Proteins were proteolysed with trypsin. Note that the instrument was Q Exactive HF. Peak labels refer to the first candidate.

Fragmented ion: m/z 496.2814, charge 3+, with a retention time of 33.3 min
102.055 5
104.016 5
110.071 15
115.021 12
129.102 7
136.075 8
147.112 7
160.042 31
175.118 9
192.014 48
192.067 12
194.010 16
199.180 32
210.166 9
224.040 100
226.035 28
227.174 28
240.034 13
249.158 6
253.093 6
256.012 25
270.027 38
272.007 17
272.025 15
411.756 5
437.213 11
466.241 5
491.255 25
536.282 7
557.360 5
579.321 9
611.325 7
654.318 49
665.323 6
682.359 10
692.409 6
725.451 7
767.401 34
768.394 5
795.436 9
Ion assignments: 110.071 immonium H; 437.213 b(4); 536.282 b(5); 147.112 y(1); 725.451 y(7); 129.102 y(1)-H2O; 253.093 b(2); 665.323 b(6); 557.360 y(5); 411.756 y(8)++; 102.055 immonium E
Possible sequences: {"HDLAVEPPAPTVLK": "90%"}
Calculated mass: 1485.8191 Da | Share of listed intensity explained: 12% | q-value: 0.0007 | Neutral mass: 1485.822 Da | Order not shown by the fragments: H1-D2, L3-A4, P8-A9, P10-L13